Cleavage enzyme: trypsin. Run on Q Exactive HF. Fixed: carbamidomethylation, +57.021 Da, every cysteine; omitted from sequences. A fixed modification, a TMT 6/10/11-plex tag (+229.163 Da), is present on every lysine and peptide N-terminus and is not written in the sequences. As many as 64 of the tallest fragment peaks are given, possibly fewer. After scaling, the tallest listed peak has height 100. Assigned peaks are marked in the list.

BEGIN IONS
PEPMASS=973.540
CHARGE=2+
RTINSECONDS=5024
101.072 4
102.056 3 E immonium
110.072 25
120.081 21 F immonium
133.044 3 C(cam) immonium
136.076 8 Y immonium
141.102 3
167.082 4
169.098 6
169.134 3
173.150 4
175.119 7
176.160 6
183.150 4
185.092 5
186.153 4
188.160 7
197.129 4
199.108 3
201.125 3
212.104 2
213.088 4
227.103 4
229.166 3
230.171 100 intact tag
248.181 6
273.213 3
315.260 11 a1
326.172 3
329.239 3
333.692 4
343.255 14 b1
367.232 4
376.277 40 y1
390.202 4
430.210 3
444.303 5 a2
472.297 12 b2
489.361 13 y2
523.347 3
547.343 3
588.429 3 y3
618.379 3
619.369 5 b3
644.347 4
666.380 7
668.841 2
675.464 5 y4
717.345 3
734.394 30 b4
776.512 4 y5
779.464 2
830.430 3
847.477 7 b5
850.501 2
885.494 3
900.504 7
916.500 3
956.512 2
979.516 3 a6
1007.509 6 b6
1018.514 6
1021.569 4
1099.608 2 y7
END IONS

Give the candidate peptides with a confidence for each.
IEFDICYTSVLK (99%)

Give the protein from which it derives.
Phosphoglycerate mutase 2 (Pgam2, O70250), residues 50 to 61.